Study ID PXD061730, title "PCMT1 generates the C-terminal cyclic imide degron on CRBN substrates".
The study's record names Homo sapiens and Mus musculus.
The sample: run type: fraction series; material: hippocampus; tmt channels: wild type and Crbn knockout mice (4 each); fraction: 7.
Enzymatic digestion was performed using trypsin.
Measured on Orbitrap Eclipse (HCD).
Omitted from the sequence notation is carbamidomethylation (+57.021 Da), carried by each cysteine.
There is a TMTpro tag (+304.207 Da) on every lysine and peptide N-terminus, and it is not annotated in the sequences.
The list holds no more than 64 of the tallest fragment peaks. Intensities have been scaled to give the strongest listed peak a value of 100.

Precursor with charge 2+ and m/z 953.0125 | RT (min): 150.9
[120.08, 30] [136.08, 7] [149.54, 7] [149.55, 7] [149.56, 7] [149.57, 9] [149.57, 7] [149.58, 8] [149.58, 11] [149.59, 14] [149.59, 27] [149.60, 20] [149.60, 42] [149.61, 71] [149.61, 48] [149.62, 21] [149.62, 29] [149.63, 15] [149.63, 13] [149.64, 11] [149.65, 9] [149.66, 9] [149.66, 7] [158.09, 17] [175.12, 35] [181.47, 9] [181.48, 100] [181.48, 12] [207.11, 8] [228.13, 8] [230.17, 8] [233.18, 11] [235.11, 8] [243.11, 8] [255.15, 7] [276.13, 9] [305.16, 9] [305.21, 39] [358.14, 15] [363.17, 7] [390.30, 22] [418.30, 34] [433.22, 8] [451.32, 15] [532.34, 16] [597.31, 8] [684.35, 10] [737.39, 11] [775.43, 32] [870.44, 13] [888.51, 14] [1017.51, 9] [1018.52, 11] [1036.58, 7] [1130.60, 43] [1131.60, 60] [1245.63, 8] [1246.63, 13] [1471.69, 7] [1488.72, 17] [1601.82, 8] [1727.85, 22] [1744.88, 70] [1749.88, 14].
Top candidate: LNQDLFSVSFQFR
Reliability: almost certain
Modifications: only the fixed ones | Monoisotopic mass: 1904.0117 Da | Precursor mass error: -0.7 ppm | Matched intensity: 31% | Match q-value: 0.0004
Interpreted peaks: 175.12: y1 | 597.31: y4 | 684.35: y5 | 870.44: y7 | 1017.51: y8 | 1130.60: y9 | 1245.63: y10 | 418.30: b1 | 532.34: b2 | 775.43: b4 | 888.51: b5 | 158.09: y1-NH3 | 305.16: y2-NH3 | 433.22: y3-NH3 | 390.30: a1 | 358.14: int. NQD | 363.17: int. SFQ | 120.08: immonium F | 305.21: whole tag | 1018.52: y8 M+1